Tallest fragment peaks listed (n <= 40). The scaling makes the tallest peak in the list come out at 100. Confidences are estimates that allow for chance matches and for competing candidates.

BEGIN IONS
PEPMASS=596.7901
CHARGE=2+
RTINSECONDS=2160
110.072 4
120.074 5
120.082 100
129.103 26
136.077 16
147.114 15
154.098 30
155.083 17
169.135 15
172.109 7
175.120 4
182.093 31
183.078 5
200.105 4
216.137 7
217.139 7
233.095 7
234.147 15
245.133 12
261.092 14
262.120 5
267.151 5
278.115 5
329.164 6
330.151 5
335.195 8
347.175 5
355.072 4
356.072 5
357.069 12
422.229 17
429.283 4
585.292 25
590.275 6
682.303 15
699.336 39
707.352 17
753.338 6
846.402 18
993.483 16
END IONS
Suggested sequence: QAFFNYSTSK
Reliability: confident
Modified residues: none
Formula: C55H77N13O17
Monoisotopic mass: 1191.5560 Da
Mass error: +8.1 ppm
Backbone bonds with an ion: 8 of 9
Protein match: Heterogeneous nuclear ribonucleoprotein L-like (HNRNPLL, Q8WVV9)
Location: 142-151
Measured neutral mass: 1191.566 Da
Peak annotations:
ion	m/z
F immonium	120.082
y1-H2O	129.103
Y immonium	136.077
y1	147.114
a2	172.109
b2-H2O	182.093
b2-NH3	183.078
b2	200.105
y2-H2O	216.137
y2	234.147
int. FN	262.120
int. NY	278.115
b3-H2O	329.164
b3-NH3	330.151
y3	335.195
b3	347.175
y4	422.229
y5	585.292
b5-H2O	590.275
y6-NH3	682.303
y6	699.336
b6-H2O	753.338
y7	846.402
y8	993.483

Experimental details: Organism(s): Homo sapiens. The peptide ions were fragmented by HCD.